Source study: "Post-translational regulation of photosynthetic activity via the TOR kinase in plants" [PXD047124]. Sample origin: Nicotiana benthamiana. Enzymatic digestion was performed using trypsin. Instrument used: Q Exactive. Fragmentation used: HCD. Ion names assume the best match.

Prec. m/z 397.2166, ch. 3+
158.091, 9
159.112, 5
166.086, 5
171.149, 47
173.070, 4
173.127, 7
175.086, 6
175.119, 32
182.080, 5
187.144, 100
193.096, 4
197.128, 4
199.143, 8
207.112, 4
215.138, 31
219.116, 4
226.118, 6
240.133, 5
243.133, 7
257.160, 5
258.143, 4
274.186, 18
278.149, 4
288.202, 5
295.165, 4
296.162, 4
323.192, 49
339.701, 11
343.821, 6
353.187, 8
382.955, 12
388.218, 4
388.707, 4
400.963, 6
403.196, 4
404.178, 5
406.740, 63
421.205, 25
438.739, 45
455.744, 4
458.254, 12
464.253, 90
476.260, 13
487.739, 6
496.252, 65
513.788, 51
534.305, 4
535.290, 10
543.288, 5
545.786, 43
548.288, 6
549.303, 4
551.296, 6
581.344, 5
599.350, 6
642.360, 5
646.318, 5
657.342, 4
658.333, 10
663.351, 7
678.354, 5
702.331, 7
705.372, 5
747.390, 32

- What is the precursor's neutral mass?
  From (m/z − 1.00728) × 3 we get 1188.628 Da.

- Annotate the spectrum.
  y8-CH4SO 2+ at 464.253, y8 2+ at 496.252, y7-CH4SO 2+ at 406.740, y9-CH4SO 2+ at 513.788, a2 at 171.149, y7 2+ at 438.739, y9 2+ at 545.786, y1 at 175.119, y2 at 274.186, y1-NH3 at 158.091, b2 at 199.143, y5 at 663.351, y5-CH4SO at 599.350, y8-NH3 2+ at 487.739, y2-NH3 at 257.160, y5-NH3 at 646.318, y4 at 534.305, b3-H2O at 296.162

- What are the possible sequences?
  VVDGREIM[+15.9949]VR
Estimated probability: 0.99

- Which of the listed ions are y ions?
  y1, y2, y4, y5, y7, y8 and y9.

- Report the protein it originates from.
  Serine/arginine-rich splicing factor SC35-like (LOC104213588, A0A1U7VHT6, Nicotiana sylvestris), residues 81 to 90; the same sequence is also encoded elsewhere (other genes: 1).

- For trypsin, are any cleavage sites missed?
  1, C-terminal to R5.